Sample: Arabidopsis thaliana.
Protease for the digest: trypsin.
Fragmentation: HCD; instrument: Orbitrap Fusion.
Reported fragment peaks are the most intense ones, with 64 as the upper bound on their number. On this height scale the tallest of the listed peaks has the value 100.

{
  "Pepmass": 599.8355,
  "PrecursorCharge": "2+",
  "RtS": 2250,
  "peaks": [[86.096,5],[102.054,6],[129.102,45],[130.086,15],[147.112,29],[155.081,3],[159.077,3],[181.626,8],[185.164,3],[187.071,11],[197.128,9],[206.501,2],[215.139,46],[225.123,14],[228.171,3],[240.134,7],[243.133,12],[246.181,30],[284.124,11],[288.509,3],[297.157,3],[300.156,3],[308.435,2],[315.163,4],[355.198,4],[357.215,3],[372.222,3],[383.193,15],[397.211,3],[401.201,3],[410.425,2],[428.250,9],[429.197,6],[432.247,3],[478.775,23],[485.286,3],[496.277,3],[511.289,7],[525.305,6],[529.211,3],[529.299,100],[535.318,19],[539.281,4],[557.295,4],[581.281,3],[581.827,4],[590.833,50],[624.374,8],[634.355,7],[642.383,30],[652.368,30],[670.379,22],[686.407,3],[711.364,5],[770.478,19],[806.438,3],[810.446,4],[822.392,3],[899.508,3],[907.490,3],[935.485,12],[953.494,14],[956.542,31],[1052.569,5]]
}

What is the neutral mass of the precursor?
1197.656 Da, the result of (m/z minus 1.00728) times 2.

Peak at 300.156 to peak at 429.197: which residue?
The spacing comes out at 129.041. That corresponds to glutamate (E), residue mass 129.043.

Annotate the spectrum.
y1 +K = 147.112; y2 +V = 246.181; y4 +GE = 432.247; y5 +P = 529.299; y6 +I = 642.383; y7 +K = 770.478; y9 +GE = 956.542; y9++ = 478.775; y10++ +L = 535.318; b2 +EL = 243.133; b3 +G = 300.156; b4 +E = 429.197; b5 +K = 557.295; b6 +I = 670.379; b9 +PGE = 953.494; b10 +V = 1052.569; y1-H2O = 129.102; y1-NH3 = 130.086; y2-H2O = 228.171; y3-H2O = 357.215; y5-H2O = 511.289; y6-H2O = 624.374; b2-H2O = 225.123; b5-H2O = 539.281; b6-H2O = 652.368; b8-H2O = 806.438; b9-H2O = 935.485; a1 = 102.054; a2 = 215.139; a4 = 401.201; prec-H2O++ = 590.833; int. PG = 155.081; int. GE-CO = 159.077; int. GE = 187.071; int. PGE = 284.124; int. PGEV = 383.193; int. IPGE = 397.211; int. LGEK = 428.250; immonium L/I = 86.096

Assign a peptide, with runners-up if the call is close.
ELGEKIPGEVK
Estimated probability: 99%
Other possibilities: -

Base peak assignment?
Ion y5 is the peak at m/z 529.299: the last 5 residues (PGEVK), charge 1+.